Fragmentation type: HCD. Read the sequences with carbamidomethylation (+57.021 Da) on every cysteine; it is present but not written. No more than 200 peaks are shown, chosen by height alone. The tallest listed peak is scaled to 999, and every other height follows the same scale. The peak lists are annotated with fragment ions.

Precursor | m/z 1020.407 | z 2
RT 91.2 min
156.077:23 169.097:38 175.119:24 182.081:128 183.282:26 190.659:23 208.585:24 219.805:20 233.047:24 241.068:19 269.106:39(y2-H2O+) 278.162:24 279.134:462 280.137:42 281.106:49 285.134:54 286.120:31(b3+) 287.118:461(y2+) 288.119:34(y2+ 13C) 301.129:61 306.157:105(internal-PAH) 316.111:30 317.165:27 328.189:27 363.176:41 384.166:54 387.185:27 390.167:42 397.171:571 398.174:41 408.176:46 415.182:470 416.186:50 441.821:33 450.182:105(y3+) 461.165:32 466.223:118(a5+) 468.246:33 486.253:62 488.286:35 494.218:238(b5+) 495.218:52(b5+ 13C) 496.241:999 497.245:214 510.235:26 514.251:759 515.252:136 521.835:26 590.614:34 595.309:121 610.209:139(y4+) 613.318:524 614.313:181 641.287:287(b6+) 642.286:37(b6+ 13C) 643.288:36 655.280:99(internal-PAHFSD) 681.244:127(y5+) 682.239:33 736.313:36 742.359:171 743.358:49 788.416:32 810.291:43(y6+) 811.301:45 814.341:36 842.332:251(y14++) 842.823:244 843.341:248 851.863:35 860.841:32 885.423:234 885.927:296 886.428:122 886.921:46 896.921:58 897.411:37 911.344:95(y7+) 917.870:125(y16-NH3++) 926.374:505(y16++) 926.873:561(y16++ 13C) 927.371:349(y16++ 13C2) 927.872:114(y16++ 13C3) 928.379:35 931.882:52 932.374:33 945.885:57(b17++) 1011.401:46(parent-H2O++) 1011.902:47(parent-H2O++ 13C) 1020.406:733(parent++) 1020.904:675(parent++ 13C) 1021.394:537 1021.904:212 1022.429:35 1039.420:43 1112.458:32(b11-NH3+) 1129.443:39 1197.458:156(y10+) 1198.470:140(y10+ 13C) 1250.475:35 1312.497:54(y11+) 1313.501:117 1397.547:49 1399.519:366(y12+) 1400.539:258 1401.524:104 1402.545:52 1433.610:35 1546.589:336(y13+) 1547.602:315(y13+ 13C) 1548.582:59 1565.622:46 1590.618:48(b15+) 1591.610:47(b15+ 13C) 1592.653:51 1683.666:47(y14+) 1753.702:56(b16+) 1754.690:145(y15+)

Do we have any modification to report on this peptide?
No.

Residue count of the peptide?
18 residues long.

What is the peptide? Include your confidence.
GMPAHFSDSAQTEACYHM, probability 99%

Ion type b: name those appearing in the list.
b3, b5, b6, b15, b16 and b17.

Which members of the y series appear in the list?
y2, y3, y4, y5, y6, y7, y10, y11, y12, y13, y14, y15 and y16.

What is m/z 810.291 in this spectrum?
The peak at m/z 810.291 is y6+: the last 6 residues (EACYHM), charge 1+.

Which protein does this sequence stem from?
Fermitin family homolog 3 (FERMT3, Q86UX7), residues 180 to 197.